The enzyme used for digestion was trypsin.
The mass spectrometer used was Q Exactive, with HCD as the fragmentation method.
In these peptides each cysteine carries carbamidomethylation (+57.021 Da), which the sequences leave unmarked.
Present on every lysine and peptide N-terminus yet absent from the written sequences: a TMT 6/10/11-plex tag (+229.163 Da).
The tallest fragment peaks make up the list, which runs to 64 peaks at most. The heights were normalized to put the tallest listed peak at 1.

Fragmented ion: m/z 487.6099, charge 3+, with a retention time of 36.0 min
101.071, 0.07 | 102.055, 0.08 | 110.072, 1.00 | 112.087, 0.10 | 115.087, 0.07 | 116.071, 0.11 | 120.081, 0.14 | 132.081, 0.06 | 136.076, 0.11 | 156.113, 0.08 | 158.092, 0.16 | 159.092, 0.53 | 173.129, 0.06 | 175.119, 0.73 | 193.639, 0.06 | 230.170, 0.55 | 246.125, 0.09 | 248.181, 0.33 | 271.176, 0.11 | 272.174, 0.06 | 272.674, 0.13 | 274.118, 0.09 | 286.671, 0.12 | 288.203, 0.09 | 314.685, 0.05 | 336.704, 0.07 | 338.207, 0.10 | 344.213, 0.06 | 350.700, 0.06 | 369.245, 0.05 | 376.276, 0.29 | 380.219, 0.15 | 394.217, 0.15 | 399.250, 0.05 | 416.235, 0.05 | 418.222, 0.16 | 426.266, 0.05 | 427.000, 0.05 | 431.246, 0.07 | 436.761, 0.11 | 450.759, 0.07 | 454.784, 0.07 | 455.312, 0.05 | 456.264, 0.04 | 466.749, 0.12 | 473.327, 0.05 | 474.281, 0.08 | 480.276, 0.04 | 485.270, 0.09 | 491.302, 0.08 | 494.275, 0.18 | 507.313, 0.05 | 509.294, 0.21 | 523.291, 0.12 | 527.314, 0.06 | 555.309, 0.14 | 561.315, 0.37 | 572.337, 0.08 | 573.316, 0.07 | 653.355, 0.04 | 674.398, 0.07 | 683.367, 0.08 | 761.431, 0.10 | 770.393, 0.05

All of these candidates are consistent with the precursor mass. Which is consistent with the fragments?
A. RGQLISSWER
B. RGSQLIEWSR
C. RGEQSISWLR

The answer is C. Matching the b and y ions to the spectrum gives 2 for A, 2 for B and 13 for C.

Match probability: 0.99
Fragment annotation: 101.07 imm Q | 102.06 imm E | 112.09 imm R-17 | 158.09 y1-17 | 159.09 imm W | 175.12 y1 | 193.64 b1^2+ | 230.17 tag ion | 271.18 y2-17 | 286.67 b3^2+ | 288.20 y2 | 350.70 b4^2+ | 394.22 b5^2+ | 426.27 b2-17 | 450.76 b6^2+ | 474.28 y3 | 485.27 b7-18^2+ | 494.28 b7^2+ | 555.31 b3-17 | 561.32 y4 | 572.34 b3 | 674.40 y5 | 683.37 b4-17 | 761.43 y6 | 770.39 b5-17